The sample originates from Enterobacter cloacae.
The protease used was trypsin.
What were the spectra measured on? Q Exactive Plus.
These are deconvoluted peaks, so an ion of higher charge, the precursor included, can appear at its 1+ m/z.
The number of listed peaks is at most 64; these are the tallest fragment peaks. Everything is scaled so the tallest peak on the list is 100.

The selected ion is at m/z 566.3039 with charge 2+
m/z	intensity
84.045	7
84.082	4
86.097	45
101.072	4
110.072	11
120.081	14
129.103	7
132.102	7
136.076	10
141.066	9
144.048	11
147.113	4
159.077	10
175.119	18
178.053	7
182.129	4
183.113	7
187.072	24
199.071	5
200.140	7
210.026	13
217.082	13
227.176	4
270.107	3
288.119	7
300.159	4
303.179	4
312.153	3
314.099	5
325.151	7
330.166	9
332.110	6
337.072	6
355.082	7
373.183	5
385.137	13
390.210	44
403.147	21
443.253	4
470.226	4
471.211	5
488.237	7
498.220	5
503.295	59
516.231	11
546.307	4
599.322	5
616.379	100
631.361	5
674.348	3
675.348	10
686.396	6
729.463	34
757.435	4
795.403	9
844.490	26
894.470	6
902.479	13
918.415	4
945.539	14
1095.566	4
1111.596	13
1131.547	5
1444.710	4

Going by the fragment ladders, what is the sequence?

The precursor at m/z 566.3039 with charge 2+ has a neutral mass of 1130.593 Da.

With water plus a proton (19.018) as the starting point, the y ladder from the C-terminus reads:
y1 175.119: +156.101 = R
y2 303.179: +128.060 = Q
y3 390.210: +87.031 = S
y4 503.295: +113.085 = L/I
y5 616.379: +113.084 = L/I
y6 729.463: +113.084 = L/I
y7 844.490: +115.027 = D
y8 945.539: +101.049 = T
Spacing between the final y ion and MH+: 186.06 = perhaps W, or A + D, or E + G (order unknown)

b-ion ladder, read starting at the N-terminus, from a single proton (1.007):
b 187.072: +186.065 = perhaps W, or A + D, or E + G (order unknown)
b 288.119: +101.047 = T
b 403.147: +115.028 = D
b 516.231: +113.084 = L/I

These singly charged ions give only part of the sequence: [gap 186.065]TDLLLSQR. L = Leu or Ile.

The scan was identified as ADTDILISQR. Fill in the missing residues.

AD accounts for the 186.065 gap (calc. 186.064).
Whole peptide: calculated 1130.593 Da, measured 1130.593.

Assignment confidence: 0.99
Annotation:
84.045,Imm-Q-NH3
86.097,Imm-L/I
101.072,Imm-Q
159.077,a2
175.119,y1
187.072,b2
199.071,internal-DT-H2O
217.082,internal-DT
227.176,internal-IL
270.107,b3-H2O
288.119,b3
303.179,y2
314.099,internal-DTD-H2O
330.166,internal-TDI
332.110,internal-DTD
373.183,y3-NH3
385.137,b4-H2O
390.210,y3
403.147,b4
443.253,internal-TDIL
488.237,a5
498.220,b5-H2O
503.295,y4
516.231,b5
616.379,y5
729.463,y6
844.490,y7
945.539,y8